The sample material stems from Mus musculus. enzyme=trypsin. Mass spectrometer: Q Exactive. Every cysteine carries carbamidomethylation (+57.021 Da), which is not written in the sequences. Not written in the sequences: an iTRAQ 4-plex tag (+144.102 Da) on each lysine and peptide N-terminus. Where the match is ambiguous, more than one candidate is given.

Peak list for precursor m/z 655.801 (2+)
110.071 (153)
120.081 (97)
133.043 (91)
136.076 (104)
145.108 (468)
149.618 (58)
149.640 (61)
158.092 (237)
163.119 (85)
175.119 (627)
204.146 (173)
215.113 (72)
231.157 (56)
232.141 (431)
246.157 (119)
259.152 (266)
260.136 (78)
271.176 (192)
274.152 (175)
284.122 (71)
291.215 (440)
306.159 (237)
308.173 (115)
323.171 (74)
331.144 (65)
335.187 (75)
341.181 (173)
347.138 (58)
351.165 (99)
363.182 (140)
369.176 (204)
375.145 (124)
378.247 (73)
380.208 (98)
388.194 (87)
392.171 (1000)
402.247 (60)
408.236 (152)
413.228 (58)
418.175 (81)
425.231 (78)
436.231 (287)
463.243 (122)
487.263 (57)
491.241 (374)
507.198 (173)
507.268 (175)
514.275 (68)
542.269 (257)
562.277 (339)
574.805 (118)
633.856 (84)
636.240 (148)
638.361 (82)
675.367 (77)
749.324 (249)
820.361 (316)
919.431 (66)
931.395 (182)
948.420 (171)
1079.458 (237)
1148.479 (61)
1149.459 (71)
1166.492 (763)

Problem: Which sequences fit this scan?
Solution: SMQAIEDCGR (0.99)

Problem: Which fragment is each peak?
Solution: 175.119 = y1 +R, 392.171 = y3 +CG, 507.198 = y4 +D, 636.240 = y5 +E, 749.324 = y6 +I, 820.361 = y7 +A, 948.420 = y8 +Q, 232.141 = b1 +S, 363.182 = b2 +M, 491.241 = b3 +Q, 562.277 = b4 +A, 675.367 = b5 +I, 919.431 = b7 +ED, 1079.458 = b8 +C, 158.092 = y1-17, 215.113 = y2-17, 375.145 = y3-17, 931.395 = y8-17, 204.146 = a1, 335.187 = a2, 463.243 = a3, 331.144 = internal MQA, 133.043 = imm(C(cam)), 145.108 = whole tag

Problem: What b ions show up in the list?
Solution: b1, b2, b3, b4, b5, b7 and b8.

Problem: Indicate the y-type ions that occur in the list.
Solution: y1, y3, y4, y5, y6, y7 and y8.